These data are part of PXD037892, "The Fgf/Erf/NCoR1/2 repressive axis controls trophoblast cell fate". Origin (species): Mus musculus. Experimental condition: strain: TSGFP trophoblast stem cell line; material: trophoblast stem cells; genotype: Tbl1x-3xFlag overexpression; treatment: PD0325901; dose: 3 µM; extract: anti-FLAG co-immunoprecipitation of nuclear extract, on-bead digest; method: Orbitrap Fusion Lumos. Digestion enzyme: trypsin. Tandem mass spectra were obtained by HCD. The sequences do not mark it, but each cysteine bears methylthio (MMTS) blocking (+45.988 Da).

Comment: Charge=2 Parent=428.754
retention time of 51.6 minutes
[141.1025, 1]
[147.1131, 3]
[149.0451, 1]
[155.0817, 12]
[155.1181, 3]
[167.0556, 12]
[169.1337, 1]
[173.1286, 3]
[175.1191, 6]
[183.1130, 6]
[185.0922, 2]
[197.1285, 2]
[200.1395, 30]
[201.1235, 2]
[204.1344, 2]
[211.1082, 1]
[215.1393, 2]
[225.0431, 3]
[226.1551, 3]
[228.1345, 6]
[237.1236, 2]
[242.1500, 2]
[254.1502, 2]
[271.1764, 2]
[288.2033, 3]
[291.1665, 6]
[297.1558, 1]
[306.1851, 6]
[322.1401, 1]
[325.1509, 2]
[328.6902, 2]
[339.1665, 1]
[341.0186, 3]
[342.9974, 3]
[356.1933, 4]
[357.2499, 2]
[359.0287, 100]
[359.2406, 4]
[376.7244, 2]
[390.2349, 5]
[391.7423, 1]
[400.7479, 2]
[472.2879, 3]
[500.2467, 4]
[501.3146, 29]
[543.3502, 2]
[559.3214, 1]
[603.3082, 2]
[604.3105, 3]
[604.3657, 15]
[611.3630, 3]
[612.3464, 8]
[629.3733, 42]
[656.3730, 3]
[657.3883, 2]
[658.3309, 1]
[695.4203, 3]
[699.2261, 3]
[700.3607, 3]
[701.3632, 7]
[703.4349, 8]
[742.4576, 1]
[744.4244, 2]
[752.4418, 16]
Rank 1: NLQAAALR, probability 0.99
Elemental formula: C36H65N13O11 | Theoretical neutral mass: 855.4926 Da | Explained intensity: 33% | Backbone bonds with an ion: 6 of 7 | Taxon: Mus musculus | Neutral mass: 855.493 Da | Residues whose order the peaks leave open: none
Peak assignments:
- y1, 175.1191
- y2, 288.2033
- y3, 359.2406
- y5, 501.3146
- y6, 629.3733
- y7, 742.4576
- b2, 228.1345
- b3, 356.1933
- y2-NH3, 271.1764
- y6-NH3, 612.3464
- b2-NH3, 211.1082
- b3-NH3, 339.1665
- a2, 200.1395